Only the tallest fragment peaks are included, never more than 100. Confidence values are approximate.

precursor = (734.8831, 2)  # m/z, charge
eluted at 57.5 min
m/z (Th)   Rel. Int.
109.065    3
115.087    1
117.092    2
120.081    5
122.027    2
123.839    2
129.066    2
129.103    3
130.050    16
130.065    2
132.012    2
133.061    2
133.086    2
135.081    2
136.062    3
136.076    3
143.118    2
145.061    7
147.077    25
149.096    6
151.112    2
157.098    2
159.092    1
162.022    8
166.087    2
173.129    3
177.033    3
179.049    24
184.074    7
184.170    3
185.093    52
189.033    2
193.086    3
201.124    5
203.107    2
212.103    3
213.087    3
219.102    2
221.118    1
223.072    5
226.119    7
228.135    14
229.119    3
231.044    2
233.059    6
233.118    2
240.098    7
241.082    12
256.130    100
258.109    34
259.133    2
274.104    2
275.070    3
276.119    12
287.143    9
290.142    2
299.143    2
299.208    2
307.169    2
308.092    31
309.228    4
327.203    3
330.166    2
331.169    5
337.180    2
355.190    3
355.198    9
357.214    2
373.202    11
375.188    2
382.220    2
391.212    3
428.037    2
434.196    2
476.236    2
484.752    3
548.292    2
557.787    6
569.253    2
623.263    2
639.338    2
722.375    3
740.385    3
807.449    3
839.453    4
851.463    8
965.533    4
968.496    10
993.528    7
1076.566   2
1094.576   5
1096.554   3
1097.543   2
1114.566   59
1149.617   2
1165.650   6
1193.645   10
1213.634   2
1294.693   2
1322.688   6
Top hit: (+42.01)-AAAVPQRAWTVEQ
Probability: 99%
Competing matches: none found
Mods: acetylation on the N-terminus | Theoretical neutral mass: 1467.7470 Da | Intensity explained: 60% | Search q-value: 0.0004 | Organism: Mus musculus | Order not shown by the fragments: A1-A2, P5-A8
Labelled peaks: b3 = 256.130; y9 = 1114.566; b2 = 185.093; y2-H2O = 258.109; y1 = 147.077; y1-NH3 = 130.050; a3 = 228.135; y2 = 276.119; b11 = 1193.645; b4 = 355.198; internal PQ = 226.119; b9 = 993.528; a11 = 1165.650; b12 = 1322.688; y9 2+ = 557.787; internal TV = 201.124; b10 = 1094.576; a9 = 965.533; b8 = 807.449; internal TV-CO = 173.129; y9-H2O = 1096.554; a4 = 327.203; internal VE = 229.119; internal PQRAWT = 740.385; y9-NH3 = 1097.543; y10 = 1213.634; y3 = 375.188; b10-H2O = 1076.566; internal TVE = 330.166; y4 = 476.236; a2 = 157.098; y1-H2O = 129.066; internal PQR = 382.220; a12 = 1294.693; internal PQRAW = 639.338; imm W = 159.092

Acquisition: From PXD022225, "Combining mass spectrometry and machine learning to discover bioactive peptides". Organism of origin: Mus musculus. No protease was used to prepare these peptides. MS2 fragmentation method: HCD.